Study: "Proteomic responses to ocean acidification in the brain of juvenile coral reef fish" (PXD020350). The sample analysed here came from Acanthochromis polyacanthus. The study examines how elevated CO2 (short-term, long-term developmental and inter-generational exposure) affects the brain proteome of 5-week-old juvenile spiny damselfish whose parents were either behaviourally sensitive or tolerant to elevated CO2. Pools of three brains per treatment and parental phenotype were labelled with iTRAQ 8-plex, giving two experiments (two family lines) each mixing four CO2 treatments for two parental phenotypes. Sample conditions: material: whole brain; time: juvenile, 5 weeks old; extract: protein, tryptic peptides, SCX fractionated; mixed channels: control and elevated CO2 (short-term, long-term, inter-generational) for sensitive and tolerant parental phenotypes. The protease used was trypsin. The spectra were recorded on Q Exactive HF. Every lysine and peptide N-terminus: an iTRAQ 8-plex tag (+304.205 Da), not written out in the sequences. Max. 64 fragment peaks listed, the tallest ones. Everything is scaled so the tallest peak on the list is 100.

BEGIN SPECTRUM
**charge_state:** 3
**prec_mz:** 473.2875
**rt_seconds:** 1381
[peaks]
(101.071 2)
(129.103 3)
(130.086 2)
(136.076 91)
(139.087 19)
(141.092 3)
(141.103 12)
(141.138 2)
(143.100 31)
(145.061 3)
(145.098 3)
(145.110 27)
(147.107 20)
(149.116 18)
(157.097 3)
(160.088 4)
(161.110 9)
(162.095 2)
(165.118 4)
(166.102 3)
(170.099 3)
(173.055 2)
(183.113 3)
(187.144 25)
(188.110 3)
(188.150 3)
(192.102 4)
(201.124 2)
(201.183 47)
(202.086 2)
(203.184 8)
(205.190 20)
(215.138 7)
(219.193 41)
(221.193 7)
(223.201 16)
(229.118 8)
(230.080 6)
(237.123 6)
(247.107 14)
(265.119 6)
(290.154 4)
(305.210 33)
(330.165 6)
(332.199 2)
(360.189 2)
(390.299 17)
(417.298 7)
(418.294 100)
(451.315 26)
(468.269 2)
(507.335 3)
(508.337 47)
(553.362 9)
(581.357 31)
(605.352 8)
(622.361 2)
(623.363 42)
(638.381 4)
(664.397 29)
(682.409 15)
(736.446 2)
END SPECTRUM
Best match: IYTLDGK
Match confidence: favoured
Could also be: LYTLDGK (outside chance)
I/L variants: identical fragment masses.
Peak annotations (top candidate): 451.315 -> y1, 508.337 -> y2, 623.363 -> y3, 736.446 -> y4, 418.294 -> b1, 581.357 -> b2, 682.409 -> b3, 605.352 -> y3-18, 664.397 -> b3-18, 390.299 -> a1, 553.362 -> a2, 145.061 -> DG-28 internal, 173.055 -> DG internal, 187.144 -> TL-28 internal, 201.124 -> LD-28 internal, 215.138 -> TL internal, 229.118 -> LD internal, 237.123 -> YT-28 internal, 247.107 -> YT-18 internal, 265.119 -> YT internal, 330.165 -> TLD internal, 136.076 -> Imm-Y, 305.210 -> tag ion